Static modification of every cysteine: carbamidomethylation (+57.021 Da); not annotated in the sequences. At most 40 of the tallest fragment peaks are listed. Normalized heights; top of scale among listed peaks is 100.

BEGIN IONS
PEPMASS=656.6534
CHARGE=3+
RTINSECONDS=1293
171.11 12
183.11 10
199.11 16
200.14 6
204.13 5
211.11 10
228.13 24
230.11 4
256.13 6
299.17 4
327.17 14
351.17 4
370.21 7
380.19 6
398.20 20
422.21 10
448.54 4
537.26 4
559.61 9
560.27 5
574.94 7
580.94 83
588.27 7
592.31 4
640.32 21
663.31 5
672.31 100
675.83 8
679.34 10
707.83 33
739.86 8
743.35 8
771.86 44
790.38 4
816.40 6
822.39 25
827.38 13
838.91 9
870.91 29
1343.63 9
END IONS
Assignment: LNPTGAAPAGCAAHSAVAM(+15.99)GK 0.99
Mass error: +1.6 ppm | Observed mass: 1966.938 Da | Residues whose order the peaks leave open: L1-N2, P8-A9, G10-A13, A16-V17, G20-K21
Peak labels: {"672.31": "y14^2", "580.94": "y19^3", "771.86": "y17^2", "707.83": "y15^2", "870.91": "y19^2", "822.39": "y18^2", "228.13": "b2", "640.32": "y14-CH4SO^2", "398.20": "int PTGAA", "199.11": "int PT", "327.17": "int PTGA", "171.11": "int AV", "211.11": "b2-NH3", "422.21": "y4", "679.34": "y7", "1343.63": "y14", "838.91": "y19-CH4SO^2", "675.83": "y15-CH4SO^2", "743.35": "y16^2", "739.86": "y17-CH4SO^2", "588.27": "y12^2", "816.40": "y8", "256.13": "int PTG", "200.14": "a2", "204.13": "y2", "663.31": "y14-H2O^2", "537.26": "b6-NH3", "790.38": "y18-CH4SO^2", "230.11": "int TGA", "592.31": "y6", "351.17": "y3"}

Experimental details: Conditions of this sample: run type: standard; material: synthetic tryptic peptide pool. Which instrument and fragmentation? Orbitrap Fusion ETD and HCD. Material: synthetic peptides.